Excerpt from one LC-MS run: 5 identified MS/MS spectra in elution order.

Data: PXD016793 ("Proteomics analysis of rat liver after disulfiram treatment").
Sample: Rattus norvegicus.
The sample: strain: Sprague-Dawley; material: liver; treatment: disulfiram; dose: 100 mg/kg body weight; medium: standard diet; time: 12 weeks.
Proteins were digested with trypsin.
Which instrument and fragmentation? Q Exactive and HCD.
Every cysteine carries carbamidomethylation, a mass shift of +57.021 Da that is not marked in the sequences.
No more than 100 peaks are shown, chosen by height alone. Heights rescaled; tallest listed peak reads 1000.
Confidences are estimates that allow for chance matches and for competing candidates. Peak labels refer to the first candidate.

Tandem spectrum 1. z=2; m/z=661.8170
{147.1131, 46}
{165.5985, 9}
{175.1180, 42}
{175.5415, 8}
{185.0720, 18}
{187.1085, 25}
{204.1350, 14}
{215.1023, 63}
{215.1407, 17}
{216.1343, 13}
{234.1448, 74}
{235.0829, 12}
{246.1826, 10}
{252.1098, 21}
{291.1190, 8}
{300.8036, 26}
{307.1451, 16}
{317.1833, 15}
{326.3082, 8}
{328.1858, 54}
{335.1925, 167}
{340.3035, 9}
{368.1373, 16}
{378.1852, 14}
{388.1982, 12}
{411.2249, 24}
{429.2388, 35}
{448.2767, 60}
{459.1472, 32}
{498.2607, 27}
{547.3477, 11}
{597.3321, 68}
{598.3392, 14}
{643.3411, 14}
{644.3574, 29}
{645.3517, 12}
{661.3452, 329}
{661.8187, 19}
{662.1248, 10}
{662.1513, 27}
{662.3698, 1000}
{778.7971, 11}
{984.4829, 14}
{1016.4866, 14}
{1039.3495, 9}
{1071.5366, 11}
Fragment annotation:
147.1131: y1
204.1350: y2
1071.5366: y9
252.1098: b2
187.1085: y2-NH3
429.2388: y4-NH3
235.0829: b2-NH3
661.8187: p++
Candidate sequences:
#1 NHSHLQCEIGK (prob. 90%)

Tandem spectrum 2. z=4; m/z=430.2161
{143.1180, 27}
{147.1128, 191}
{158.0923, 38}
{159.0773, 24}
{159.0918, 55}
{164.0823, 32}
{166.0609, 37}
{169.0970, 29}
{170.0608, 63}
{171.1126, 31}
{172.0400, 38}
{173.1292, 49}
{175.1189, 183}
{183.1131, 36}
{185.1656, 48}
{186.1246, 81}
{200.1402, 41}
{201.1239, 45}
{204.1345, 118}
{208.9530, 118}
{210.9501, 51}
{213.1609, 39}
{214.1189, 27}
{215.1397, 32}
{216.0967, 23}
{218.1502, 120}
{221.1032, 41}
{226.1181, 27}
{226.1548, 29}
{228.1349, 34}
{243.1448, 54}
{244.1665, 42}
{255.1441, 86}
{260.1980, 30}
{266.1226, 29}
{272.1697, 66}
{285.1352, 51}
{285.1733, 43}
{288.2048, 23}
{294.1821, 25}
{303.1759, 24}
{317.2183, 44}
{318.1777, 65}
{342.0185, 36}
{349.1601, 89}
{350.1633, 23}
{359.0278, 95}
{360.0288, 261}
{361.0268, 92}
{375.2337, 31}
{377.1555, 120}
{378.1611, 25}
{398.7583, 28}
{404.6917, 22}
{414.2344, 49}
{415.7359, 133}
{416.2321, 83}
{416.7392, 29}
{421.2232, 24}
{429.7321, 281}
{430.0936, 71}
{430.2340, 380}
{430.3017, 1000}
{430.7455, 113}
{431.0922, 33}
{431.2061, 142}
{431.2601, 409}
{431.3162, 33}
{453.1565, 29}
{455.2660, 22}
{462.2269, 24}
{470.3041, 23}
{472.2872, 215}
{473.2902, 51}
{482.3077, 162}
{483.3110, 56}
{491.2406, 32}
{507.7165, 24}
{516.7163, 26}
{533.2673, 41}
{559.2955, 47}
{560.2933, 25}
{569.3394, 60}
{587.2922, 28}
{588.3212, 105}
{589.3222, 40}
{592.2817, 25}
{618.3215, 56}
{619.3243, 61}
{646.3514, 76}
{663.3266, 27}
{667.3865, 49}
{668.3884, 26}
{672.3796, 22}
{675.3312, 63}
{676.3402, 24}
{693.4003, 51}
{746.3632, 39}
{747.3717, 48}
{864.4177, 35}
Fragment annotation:
175.1189: y1
288.2048: y2
375.2337: y3
472.2872: y4
569.3394: y5
285.1733: y5++
285.1352: b2
158.0923: y1-NH3
228.1349: y4-NH3++
516.7163: b9-H2O++
473.2902: y4 isotope
Candidate sequences:
#1 FHEHTHSSSVPPSLR (prob. 90%)

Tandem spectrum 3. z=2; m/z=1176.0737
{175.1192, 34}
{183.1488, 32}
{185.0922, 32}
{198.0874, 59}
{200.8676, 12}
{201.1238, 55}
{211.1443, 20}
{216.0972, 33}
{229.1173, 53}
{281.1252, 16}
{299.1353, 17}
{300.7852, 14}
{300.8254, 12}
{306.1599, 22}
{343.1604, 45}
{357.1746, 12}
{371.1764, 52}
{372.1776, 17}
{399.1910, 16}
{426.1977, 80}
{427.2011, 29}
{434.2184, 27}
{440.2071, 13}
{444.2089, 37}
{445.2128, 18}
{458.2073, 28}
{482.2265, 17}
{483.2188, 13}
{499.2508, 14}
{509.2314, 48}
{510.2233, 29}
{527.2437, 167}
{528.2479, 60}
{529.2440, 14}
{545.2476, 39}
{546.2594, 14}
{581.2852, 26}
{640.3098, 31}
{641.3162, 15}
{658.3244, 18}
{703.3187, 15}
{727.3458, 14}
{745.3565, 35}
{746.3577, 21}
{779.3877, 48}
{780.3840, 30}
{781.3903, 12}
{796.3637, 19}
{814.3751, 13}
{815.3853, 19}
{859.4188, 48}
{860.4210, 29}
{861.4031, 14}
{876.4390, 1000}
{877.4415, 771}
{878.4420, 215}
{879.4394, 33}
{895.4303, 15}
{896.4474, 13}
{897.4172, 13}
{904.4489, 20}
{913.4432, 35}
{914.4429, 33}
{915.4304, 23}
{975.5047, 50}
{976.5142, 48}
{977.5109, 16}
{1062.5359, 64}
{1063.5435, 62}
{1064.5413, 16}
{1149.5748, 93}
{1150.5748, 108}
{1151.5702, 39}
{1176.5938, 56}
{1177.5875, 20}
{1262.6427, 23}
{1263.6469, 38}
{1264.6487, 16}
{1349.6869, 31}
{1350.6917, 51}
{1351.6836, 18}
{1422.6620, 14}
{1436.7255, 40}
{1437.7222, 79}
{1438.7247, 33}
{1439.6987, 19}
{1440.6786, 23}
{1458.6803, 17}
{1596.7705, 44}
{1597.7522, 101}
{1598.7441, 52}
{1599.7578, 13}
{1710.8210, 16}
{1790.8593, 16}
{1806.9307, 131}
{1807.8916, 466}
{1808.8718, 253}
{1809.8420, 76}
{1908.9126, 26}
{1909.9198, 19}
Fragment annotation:
175.1192: y1
306.1599: y2
434.2184: y3
581.2852: y4
779.3877: y6
876.4390: y7
975.5047: y8
1062.5359: y9
1149.5748: y10
1262.6427: y11
1349.6869: y12
1436.7255: y13
1596.7705: y14
229.1173: b2
343.1604: b3
444.2089: b4
545.2476: b5
915.4304: b8
859.4188: y7-NH3
895.4303: y16-NH3++
426.1977: b4-H2O
527.2437: b5-H2O
897.4172: b8-H2O
1458.6803: b14-NH3
201.1238: a2
183.1488: int. PI-CO
198.0874: int. NT-H2O
211.1443: int. PI
216.0972: int. NT
371.1764: int. PIC
458.2073: int. PICS
658.3244: int. PICSSL
372.1776: int. PIC isotope
427.2011: b4-H2O isotope
445.2128: b4 isotope
528.2479: b5-H2O isotope
780.3840: y6 isotope
781.3903: y6 2nd isotope
860.4210: y7-NH3 isotope
877.4415: y7 isotope
878.4420: y7 2nd isotope
879.4394: y7 3rd isotope
976.5142: y8 isotope
977.5109: y8 2nd isotope
1063.5435: y9 isotope
1064.5413: y9 2nd isotope
1150.5748: y10 isotope
1151.5702: y10 2nd isotope
Candidate sequences:
#1 DINTTPICSSLSSVPPTFQMR (prob. 99%)

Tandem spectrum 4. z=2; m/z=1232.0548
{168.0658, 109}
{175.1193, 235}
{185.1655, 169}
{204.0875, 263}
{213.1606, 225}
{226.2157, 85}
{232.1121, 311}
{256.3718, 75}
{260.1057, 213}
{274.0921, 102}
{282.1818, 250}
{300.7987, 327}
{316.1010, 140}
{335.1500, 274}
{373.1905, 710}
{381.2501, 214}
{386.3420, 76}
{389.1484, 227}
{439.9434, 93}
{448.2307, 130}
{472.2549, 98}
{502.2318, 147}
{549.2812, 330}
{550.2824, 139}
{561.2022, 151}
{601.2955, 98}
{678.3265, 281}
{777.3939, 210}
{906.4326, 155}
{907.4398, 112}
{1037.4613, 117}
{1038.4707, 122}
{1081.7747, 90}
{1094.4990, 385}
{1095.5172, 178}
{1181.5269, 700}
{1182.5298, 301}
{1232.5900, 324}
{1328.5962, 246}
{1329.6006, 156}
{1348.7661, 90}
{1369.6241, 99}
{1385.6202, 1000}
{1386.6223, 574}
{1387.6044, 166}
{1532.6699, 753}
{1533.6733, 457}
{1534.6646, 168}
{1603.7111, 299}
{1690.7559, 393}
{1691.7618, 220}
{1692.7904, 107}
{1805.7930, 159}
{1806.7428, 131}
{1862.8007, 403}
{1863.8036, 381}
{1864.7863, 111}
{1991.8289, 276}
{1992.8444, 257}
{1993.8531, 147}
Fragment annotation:
175.1193: y1
335.1500: y2
448.2307: y3
549.2812: y4
678.3265: y5
777.3939: y6
906.4326: y7
1037.4613: y8
1094.4990: y9
1181.5269: y10
1328.5962: y11
1385.6202: y12
1532.6699: y13
1603.7111: y14
1690.7559: y15
1805.7930: y16
1862.8007: y17
1991.8289: y18
213.1606: b2
373.1905: b3
472.2549: b4
601.2955: b5
1369.6241: b13
185.1655: a2
232.1121: int. CV-CO
260.1057: int. CV
389.1484: int. CVE
502.2318: int. ICVE
550.2824: y4 isotope
907.4398: y7 isotope
1038.4707: y8 isotope
1182.5298: y10 isotope
1329.6006: y11 isotope
1386.6223: y12 isotope
1533.6733: y13 isotope
1534.6646: y13 2nd isotope
1691.7618: y15 isotope
1863.8036: y17 isotope
1992.8444: y18 isotope
1993.8531: y18 2nd isotope
Candidate sequences:
#1 VICVEGDSAFGFSGMEVETICR (prob. 99%)

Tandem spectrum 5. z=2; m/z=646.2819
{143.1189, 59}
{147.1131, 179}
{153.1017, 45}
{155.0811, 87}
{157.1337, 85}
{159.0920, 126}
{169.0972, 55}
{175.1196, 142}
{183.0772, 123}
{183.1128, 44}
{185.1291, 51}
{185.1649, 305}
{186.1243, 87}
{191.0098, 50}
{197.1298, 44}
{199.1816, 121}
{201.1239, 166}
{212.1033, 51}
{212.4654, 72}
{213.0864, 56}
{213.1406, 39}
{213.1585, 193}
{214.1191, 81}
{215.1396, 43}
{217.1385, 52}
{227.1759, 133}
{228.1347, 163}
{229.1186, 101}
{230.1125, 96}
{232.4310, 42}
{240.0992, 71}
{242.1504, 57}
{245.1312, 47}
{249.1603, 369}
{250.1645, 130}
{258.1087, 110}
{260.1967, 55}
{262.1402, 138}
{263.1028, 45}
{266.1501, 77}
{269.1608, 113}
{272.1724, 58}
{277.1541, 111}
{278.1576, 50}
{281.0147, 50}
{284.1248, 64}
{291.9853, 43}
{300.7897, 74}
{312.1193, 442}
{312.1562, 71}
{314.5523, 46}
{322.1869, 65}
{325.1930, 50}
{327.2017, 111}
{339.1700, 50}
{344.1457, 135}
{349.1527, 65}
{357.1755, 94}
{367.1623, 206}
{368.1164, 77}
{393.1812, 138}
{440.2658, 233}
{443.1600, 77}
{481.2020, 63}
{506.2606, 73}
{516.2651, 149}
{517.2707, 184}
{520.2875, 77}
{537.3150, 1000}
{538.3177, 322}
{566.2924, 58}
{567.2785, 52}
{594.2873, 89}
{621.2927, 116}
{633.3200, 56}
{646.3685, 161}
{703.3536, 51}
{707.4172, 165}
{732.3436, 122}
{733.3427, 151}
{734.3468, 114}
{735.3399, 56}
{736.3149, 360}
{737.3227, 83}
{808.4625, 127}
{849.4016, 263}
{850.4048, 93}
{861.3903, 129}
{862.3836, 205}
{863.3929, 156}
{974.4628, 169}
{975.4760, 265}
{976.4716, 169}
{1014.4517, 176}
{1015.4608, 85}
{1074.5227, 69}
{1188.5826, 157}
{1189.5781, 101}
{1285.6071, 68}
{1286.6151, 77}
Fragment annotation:
147.1131: y1
262.1402: y2
393.1812: y3
506.2606: y4
621.2927: y5
736.3149: y6
849.4016: y7
183.0772: b2
312.1193: b3
443.1600: b4
155.0811: a2
284.1248: a3
737.3227: y6 isotope
850.4048: y7 isotope
Candidate sequences:
#1 [Gln->pyro-Glu]-QAEMLDDLMDK (prob. 99%)